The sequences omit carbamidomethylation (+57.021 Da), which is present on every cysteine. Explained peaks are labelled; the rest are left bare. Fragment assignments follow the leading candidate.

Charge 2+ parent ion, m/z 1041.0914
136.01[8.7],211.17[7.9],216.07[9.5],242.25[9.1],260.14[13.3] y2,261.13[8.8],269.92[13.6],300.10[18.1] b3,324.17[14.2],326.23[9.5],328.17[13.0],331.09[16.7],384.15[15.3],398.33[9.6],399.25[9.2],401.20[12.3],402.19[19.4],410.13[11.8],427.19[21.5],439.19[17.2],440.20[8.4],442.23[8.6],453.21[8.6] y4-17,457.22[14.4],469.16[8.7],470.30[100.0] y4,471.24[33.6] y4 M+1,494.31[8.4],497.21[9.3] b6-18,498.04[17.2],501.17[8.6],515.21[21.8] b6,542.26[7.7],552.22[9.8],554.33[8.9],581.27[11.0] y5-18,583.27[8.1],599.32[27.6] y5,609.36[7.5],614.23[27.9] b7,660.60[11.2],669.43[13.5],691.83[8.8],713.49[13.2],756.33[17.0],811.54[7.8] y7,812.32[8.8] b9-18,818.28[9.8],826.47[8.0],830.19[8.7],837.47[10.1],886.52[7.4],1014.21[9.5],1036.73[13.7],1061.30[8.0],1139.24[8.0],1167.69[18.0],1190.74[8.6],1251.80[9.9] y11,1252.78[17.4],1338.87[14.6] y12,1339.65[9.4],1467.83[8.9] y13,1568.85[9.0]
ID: ALDSGAVESLVIDVIEPLIK
How sure: highly likely, 90%
Next best: none close
Precursor error: +0.7 ppm; Taxon: Trichodesmium erythraeum; Precursor neutral mass: 2080.168 Da; Order taken from the database: A1-D3, S4-A6, L10-D13, V14-I15, P17-L18, I19-K20

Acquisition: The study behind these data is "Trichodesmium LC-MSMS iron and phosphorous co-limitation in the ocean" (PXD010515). Sampled organism(s): Trichodesmium erythraeum IMS101. Recorded for this sample: strain: IMS101. The protease used was trypsin. The spectra were recorded on Orbitrap Fusion. Expect fragment mass errors of up to 0.5 m/z.